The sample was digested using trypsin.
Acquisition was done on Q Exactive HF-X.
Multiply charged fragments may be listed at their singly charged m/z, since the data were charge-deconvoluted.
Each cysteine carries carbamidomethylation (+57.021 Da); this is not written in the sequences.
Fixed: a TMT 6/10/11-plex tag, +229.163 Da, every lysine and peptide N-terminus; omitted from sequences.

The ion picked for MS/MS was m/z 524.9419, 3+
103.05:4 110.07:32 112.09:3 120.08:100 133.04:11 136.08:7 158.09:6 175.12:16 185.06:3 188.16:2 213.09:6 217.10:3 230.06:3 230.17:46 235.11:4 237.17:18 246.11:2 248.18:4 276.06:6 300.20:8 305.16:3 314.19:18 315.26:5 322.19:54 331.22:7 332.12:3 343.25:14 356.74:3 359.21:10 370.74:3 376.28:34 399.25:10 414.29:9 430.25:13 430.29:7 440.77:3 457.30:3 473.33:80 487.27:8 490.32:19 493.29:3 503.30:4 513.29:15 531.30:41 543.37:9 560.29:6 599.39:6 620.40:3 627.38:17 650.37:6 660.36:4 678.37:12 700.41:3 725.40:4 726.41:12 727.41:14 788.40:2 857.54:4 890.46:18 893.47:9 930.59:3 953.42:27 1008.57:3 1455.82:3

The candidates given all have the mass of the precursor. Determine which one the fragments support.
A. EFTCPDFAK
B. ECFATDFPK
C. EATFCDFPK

C

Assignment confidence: confident
Assigned peaks: 120.08 is imm F, 133.04 is imm C(cam), 230.17 is whole tag, 237.17 is y(2)++, 276.06 is internal CD, 331.22 is a(1), 359.21 is b(1), 376.28 is y(1), 430.25 is b(2), 473.33 is y(2), 503.30 is a(3), 513.29 is b(3)-H2O, 531.30 is b(3), 620.40 is y(3), 650.37 is a(4), 660.36 is b(4)-H2O, 678.37 is b(4), 953.42 is b(6)